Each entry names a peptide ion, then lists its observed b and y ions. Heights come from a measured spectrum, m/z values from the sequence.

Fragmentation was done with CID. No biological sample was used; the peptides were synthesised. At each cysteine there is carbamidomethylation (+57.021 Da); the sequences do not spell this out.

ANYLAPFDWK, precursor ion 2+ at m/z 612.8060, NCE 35
	186.087/4 <b2>
	333.192/9 <y2>
	349.151/29 <b3>
	448.219/3 <y3>
	462.235/25 <b4>
	520.266/9 <y8++>
	533.272/41 <b5>
	577.287/2 <y9++>
	595.287/10 <y4>
	692.340/100 <y5>
	763.377/85 <y6>
	777.393/2 <b7>
	876.461/37 <y7>
	892.420/9 <b8>
	1039.525/21 <y8>
	1078.499/3 <b9>

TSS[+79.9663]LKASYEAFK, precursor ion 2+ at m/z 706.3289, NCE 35
	294.181/2 <y2>
	356.085/1 <b3>
	365.218/3 <y3>
	469.169/1 <b4>
	472.248/2 <y8++>
	528.790/10 <y9++>
	559.742/2 <b10++>
	597.264/1 <b5>
	612.289/17 <y10++>
	633.276/2 <b11++>
	655.805/2 <y11++>
	657.324/100 <y5>
	668.302/1 <b6>
	744.356/4 <y6>
	815.393/10 <y7>
	943.488/5 <y8>
	1047.439/1 <b9>
	1056.572/9 <y9>
	1118.477/1 <b10>
	1265.545/1 <b11>

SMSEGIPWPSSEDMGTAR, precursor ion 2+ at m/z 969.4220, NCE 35
	535.266/2 <y5>
	605.260/11 <b6>
	650.293/1 <y6>
	667.296/6 <y12++>
	723.838/2 <y13++>
	752.348/1 <y14++>
	816.870/1 <y15++>
	860.386/7 <y16++>
	866.367/2 <y8>
	888.392/12 <b8>
	1050.452/31 <y10>
	1236.531/2 <y11>
	1333.584/100 <y12>
	1503.690/1 <y14>